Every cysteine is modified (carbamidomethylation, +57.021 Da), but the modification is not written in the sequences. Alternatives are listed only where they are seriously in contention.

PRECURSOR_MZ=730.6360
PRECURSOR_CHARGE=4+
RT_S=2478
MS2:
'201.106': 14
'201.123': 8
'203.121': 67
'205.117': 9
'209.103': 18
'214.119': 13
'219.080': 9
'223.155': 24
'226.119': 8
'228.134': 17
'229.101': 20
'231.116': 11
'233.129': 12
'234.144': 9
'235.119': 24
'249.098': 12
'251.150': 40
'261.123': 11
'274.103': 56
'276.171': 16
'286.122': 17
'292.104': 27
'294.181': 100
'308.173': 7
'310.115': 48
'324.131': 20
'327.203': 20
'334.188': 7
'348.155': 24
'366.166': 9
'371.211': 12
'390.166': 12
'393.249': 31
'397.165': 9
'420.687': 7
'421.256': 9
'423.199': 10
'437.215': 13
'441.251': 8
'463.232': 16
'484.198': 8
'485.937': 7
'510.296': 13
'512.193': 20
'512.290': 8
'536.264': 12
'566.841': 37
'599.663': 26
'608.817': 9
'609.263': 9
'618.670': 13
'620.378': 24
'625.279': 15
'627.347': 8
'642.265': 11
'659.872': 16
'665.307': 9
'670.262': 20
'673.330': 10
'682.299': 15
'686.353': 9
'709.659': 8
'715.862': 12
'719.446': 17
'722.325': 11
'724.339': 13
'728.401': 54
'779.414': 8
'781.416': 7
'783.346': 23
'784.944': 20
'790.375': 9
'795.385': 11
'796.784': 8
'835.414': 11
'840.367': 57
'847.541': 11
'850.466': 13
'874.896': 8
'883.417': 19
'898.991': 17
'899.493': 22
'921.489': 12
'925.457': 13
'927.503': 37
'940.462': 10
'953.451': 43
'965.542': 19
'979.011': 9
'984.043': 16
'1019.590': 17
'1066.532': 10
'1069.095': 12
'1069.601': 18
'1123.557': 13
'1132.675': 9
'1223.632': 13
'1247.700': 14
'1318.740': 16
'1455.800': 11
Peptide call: SADMQHLGILGPMIHADIGDKVNIVFK (prob. 0.99)
PTMs: none | Explained intensity: 63% | Precursor neutral mass: 2918.515 Da | Residues whose order the peaks leave open: S1-D3, M4-H6, G19-D20, N23-I24, F26-K27
Assignments:
- y2, 294.18
- y3, 393.25
- y5, 620.38
- y6, 719.45
- y7, 847.54
- y9, 1019.59
- y9^2+, 510.30
- y10, 1132.68
- y10^2+, 566.84
- y11, 1247.70
- y12, 1318.74
- y12^2+, 659.87
- y13, 1455.80
- y13^2+, 728.40
- y13^3+, 485.94
- y14^2+, 784.94
- y15^2+, 850.47
- y16^2+, 898.99
- y16^3+, 599.66
- y17^2+, 927.50
- y17^3+, 618.67
- y18^2+, 984.04
- y20^2+, 1069.10
- b3, 274.10
- b6, 670.26
- b7, 783.35
- b8, 840.37
- b8^2+, 420.69
- b9, 953.45
- b10, 1066.53
- b11, 1123.56
- y2-18, 276.17
- a6, 642.27
- a9, 925.46
- internal-PM-28, 201.11
- internal-HA, 209.10
- internal-VN, 214.12
- internal-HL-28, 223.16
- internal-NI, 228.13
- internal-PM, 229.10
- internal-HL, 251.15
- internal-GPM, 286.12
- internal-HLG, 308.17
- internal-HAD, 324.13
- internal-VNI, 327.20
- internal-MQH, 397.17
- internal-HLGI, 421.26
- internal-IHAD, 437.22
- internal-DMQH, 512.19
- internal-PMIHAD, 665.31
- y16^2+ isotope, 899.49
- y20^2+ isotope, 1069.60

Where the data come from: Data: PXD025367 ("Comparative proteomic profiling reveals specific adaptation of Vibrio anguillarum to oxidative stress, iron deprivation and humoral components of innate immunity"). Recorded for this sample: organism: Vibrio anguillarum. The peptides come from proteins digested with trypsin. Mass spectrometer: Q Exactive. Fragmentation method: HCD.